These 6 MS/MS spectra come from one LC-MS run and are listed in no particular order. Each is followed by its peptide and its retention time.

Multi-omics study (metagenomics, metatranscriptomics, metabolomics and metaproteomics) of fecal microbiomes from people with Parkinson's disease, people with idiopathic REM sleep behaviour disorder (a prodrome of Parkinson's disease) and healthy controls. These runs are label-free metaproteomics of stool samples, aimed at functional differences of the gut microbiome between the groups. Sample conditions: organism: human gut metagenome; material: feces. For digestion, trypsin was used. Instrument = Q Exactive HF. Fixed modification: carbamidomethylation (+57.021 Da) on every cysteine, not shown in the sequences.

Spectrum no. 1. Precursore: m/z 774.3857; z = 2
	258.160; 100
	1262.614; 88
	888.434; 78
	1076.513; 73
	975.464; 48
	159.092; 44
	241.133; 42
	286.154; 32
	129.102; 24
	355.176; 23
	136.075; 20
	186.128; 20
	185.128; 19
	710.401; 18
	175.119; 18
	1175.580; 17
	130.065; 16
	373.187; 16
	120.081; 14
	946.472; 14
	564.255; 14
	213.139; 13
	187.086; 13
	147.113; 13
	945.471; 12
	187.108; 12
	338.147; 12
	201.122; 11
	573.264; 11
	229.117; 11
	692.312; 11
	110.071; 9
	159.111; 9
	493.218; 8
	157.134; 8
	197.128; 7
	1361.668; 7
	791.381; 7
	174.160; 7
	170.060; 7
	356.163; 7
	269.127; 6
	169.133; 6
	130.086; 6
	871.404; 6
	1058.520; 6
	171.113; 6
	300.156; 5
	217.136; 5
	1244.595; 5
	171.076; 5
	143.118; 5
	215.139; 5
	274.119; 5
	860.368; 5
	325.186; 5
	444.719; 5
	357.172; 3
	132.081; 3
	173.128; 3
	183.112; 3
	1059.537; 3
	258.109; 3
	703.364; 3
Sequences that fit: {"WVSVTSPVQASACR": 0.99}
Peaks accounted for: 159.092 -> imm(W), 159.111 -> int(VS-CO), 169.133 -> int(PV-CO), 173.128 -> int(VT-CO), 175.119 -> y1, 183.112 -> int(VT-H2O), 187.108 -> int(VS), 197.128 -> int(PV), 201.122 -> int(VT), 258.160 -> a2, 286.154 -> b2, 325.186 -> int(PVQ), 355.176 -> b3-H2O, 373.187 -> b3, 444.719 -> y8^2, 493.218 -> y4, 564.255 -> y5, 692.312 -> y6, 791.381 -> y7, 871.404 -> y8-NH3, 888.434 -> y8, 975.464 -> y9, 1076.513 -> y10, 1175.580 -> y11, 1244.595 -> y12-H2O, 1262.614 -> y12, 1361.668 -> y13
RT (min): 66.3

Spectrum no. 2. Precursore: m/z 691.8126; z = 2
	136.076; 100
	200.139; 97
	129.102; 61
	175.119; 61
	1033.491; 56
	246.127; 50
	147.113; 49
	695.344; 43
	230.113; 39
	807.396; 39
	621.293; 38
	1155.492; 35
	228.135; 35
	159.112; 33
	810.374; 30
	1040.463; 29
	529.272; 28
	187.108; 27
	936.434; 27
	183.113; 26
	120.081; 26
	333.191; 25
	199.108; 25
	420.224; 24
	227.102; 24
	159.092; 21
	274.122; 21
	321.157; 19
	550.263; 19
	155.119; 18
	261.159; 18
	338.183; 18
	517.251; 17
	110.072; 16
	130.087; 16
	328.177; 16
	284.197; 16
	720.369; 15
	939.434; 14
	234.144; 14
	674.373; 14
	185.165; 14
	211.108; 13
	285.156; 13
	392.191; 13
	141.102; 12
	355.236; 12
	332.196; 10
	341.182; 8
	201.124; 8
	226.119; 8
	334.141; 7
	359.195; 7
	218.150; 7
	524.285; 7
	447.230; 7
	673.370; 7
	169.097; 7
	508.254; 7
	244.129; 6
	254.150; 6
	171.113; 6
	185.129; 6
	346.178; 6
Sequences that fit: {"NLDTEN[Deamidated]GNSVYR": 0.99}
Peaks accounted for: 136.076 -> imm(Y), 175.119 -> y1, 200.139 -> a2, 211.108 -> b2-NH3, 228.135 -> b2, 321.157 -> y2-NH3, 338.183 -> y2, 420.224 -> y3-NH3, 524.285 -> y4, 621.293 -> y5-NH3, 695.344 -> y6, 810.374 -> y7, 1040.463 -> y9, 1155.492 -> y10
RT (min): 39.8

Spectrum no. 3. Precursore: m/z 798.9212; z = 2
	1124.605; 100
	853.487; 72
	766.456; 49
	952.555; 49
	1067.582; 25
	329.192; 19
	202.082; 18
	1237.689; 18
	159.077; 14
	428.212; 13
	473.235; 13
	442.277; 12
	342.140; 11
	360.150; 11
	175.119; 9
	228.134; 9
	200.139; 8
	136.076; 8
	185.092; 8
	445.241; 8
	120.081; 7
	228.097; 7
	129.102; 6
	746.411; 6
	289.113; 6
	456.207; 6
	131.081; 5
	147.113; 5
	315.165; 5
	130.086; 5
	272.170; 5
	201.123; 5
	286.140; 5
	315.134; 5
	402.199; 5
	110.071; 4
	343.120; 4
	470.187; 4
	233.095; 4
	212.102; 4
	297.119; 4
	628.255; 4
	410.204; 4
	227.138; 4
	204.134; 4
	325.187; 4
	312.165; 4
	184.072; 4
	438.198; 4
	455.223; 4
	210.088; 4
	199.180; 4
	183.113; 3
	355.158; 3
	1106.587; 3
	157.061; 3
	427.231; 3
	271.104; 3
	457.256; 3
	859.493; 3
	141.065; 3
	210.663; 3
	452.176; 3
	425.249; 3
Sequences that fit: {"ASSNLGDVSPNILGPR": 0.99}
Peaks accounted for: 131.081 -> a2, 141.065 -> b2-H2O, 159.077 -> b2, 175.119 -> y1, 184.072 -> int(SN-H2O), 185.092 -> int(SP), 200.139 -> int(NL-CO), 202.082 -> int(SN), 212.102 -> int(PN), 228.097 -> b3-H2O, 228.134 -> int(NL), 271.104 -> int(SSN-H2O), 272.170 -> y2, 286.140 -> int(LGD), 289.113 -> int(SSN), 312.165 -> y3-NH3, 315.165 -> int(SNL), 325.187 -> int(PNI), 329.192 -> y3, 342.140 -> b4-H2O, 343.120 -> b4-NH3, 360.150 -> b4, 402.199 -> int(SSNL), 425.249 -> y4-NH3, 442.277 -> y4, 445.241 -> a5, 455.223 -> b5-H2O, 456.207 -> b5-NH3, 473.235 -> b5, 628.255 -> b7-NH3, 766.456 -> y7, 853.487 -> y8, 952.555 -> y9, 1067.582 -> y10, 1106.587 -> y11-H2O, 1124.605 -> y11, 1237.689 -> y12
RT (min): 76.2

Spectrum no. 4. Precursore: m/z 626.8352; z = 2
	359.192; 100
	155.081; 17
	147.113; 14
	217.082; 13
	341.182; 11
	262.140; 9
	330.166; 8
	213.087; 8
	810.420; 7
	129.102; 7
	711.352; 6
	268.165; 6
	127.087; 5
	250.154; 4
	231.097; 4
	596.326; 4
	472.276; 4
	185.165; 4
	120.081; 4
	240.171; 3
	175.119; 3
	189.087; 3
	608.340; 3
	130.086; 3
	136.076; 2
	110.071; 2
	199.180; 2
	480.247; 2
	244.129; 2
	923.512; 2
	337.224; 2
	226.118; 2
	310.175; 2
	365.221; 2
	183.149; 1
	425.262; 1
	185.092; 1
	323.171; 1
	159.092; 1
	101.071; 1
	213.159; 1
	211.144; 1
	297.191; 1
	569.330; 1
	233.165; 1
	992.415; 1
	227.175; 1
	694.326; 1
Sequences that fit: {"SELIVN[Deamidated]GNHIR": 0.98}
Peaks accounted for: 110.071 -> imm(H), 175.119 -> y1, 189.087 -> a2, 217.082 -> b2, 330.166 -> b3, 425.262 -> y3, 596.326 -> y5, 694.326 -> y6-NH3, 711.352 -> y6, 810.420 -> y7, 923.512 -> y8
RT (min): 50.1

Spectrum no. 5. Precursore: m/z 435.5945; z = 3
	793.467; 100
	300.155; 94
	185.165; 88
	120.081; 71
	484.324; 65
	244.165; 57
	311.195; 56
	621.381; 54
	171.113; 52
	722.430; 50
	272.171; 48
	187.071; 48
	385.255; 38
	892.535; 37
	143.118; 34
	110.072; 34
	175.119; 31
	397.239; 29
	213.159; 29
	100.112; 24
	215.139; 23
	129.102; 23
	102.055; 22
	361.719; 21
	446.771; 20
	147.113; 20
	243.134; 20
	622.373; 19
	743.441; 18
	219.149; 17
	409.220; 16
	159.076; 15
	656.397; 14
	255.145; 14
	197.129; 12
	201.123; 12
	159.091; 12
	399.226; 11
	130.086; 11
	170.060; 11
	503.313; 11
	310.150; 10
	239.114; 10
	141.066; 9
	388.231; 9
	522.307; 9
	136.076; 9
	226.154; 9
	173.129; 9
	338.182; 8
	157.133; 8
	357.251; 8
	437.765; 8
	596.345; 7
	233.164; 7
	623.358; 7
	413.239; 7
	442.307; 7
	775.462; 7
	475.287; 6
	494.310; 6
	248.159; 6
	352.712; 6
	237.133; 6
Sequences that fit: {"LGELVATHVIPR": 0.99}
Peaks accounted for: 102.055 -> imm(E), 110.072 -> imm(H), 143.118 -> a2, 159.076 -> int(GE-CO), 171.113 -> b2, 175.119 -> y1, 185.165 -> int(LV-CO), 187.071 -> int(GE), 213.159 -> int(LV), 215.139 -> int(EL-CO), 237.133 -> int(HV), 239.114 -> int(TH), 243.134 -> int(EL), 255.145 -> y2-NH3, 272.171 -> y2, 300.155 -> b3, 310.150 -> int(ATH), 311.195 -> y5^2, 338.182 -> int(THV), 352.712 -> y6-H2O^2, 361.719 -> y6^2, 385.255 -> y3, 388.231 -> y7-H2O^2, 397.239 -> y7^2, 399.226 -> int(GELV), 409.220 -> int(VATH), 413.239 -> b4, 437.765 -> y8-H2O^2, 446.771 -> y8^2, 484.324 -> y4, 494.310 -> y9-H2O^2, 503.313 -> y9^2, 596.345 -> y11^2, 621.381 -> y5, 722.430 -> y6, 775.462 -> y7-H2O, 793.467 -> y7, 892.535 -> y8
RT (min): 68.7

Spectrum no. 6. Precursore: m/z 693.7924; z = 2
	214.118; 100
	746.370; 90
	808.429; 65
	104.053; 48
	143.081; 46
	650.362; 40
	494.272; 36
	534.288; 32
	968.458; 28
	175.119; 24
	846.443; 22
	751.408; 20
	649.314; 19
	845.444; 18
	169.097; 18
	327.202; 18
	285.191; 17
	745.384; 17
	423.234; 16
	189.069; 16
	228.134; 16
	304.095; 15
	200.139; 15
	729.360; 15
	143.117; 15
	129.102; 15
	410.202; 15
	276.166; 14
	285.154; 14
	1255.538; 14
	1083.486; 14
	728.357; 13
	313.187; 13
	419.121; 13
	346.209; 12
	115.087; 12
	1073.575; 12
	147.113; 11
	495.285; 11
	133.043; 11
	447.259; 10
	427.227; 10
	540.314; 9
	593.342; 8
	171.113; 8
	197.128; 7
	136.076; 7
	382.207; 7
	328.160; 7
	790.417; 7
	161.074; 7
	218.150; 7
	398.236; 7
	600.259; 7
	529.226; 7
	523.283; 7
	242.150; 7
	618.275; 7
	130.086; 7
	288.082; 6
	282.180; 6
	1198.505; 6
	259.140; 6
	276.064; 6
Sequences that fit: {"MGDDCGTGVAFTR": 0.99}
Peaks accounted for: 104.053 -> imm(M), 133.043 -> imm(C(cam)), 161.074 -> a2, 175.119 -> y1, 189.069 -> b2, 228.134 -> int(GVA), 259.140 -> y2-NH3, 276.166 -> y2, 288.082 -> int(GDD), 304.095 -> b3, 419.121 -> b4, 423.234 -> y3, 494.272 -> y4, 593.342 -> y5, 650.362 -> y6, 751.408 -> y7, 790.417 -> y8-H2O, 808.429 -> y8, 968.458 -> y9, 1083.486 -> y10, 1198.505 -> y11, 1255.538 -> y12
RT (min): 49.9